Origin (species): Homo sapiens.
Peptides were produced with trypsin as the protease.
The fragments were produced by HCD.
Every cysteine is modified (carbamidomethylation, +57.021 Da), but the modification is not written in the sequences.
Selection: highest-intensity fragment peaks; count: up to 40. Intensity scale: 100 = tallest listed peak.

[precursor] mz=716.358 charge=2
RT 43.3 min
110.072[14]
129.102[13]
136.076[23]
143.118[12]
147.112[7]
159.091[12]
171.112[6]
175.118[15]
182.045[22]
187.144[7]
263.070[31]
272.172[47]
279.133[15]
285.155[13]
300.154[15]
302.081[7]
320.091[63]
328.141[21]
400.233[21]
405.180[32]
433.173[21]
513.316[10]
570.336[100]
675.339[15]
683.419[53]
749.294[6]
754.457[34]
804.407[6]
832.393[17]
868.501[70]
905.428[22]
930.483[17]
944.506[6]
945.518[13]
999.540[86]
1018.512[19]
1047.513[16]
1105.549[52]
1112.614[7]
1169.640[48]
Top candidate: DM[Oxidation]GLMNAIGLQPR
P(correct): 99%
Formula: C59H102N18O19S2
Calculated mass: 1430.7010 Da
Protein's organism: Homo sapiens
Observed mass: 1430.701 Da
Order taken from the database: D1-M2
Peak labels:
int. GL-28: 143.118
int. GL: 171.112
y1: 175.118
b2: 263.070
y2: 272.172
b3-18: 302.081
b3: 320.091
y3: 400.233
a4: 405.180
b4: 433.173
y4: 513.316
y5: 570.336
y6: 683.419
b7: 749.294
y7: 754.457
y8: 868.501
y9: 999.540
y10: 1112.614
y11: 1169.640